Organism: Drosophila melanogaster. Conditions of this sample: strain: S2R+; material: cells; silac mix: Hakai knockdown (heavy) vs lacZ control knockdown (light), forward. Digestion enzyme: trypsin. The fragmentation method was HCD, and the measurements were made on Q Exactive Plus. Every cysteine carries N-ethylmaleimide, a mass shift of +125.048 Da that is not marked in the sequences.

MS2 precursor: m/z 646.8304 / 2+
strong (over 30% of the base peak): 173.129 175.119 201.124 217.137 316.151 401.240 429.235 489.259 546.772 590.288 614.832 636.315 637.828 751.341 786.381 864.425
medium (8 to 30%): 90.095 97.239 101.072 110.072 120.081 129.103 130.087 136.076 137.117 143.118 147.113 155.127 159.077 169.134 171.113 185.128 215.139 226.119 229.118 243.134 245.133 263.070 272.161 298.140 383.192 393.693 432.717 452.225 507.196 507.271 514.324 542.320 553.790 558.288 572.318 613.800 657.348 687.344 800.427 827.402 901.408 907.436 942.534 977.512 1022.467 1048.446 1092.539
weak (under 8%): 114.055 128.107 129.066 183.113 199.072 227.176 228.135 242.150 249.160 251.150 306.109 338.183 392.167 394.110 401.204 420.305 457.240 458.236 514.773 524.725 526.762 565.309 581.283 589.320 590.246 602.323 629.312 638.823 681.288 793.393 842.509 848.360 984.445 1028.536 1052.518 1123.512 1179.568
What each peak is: 175.119 = y1 +R; 507.271 = y4 +GM[Oxidation]K; 636.315 = y5 +E; 751.341 = y6 +D; 864.425 = y7 +L; 432.717 = y7++; 977.512 = y8 +L; 489.259 = y8++; 1092.539 = y9 +D; 546.772 = y9++; 1179.568 = y10 +S; 590.288 = y10++; 201.124 = b2 +LS; 316.151 = b3 +D; 429.235 = b4 +L; 542.320 = b5 +L; 657.348 = b6 +D; 572.318 = y5-CH4SO; 687.344 = y6-CH4SO; 800.427 = y7-CH4SO; 1028.536 = y9-CH4SO; 514.773 = y9-CH4SO++; 558.288 = y10-CH4SO++; 581.283 = y10-H2O++; 183.113 = b2-H2O; 298.140 = b3-H2O; 173.129 = a2; 401.240 = a4; 514.324 = a5; 614.832 = precursor-CH4SO++; 637.828 = precursor-H2O++; 227.176 = int(LL); 229.118 = int(DL)
Proposed sequence: LSDLLDEGM[Oxidation]KR
Confidence: 99%
Mods: oxidation on M9
Elemental formula: C53H93N15O20S
Backbone bonds with an ion: 8 of 10
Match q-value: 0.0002
Source protein: Probable arginine--tRNA ligase, cytoplasmic (ArgRS, Q9VXN4)
Residues: 468-478
Organism: Drosophila melanogaster
Measured neutral mass: 1291.646 Da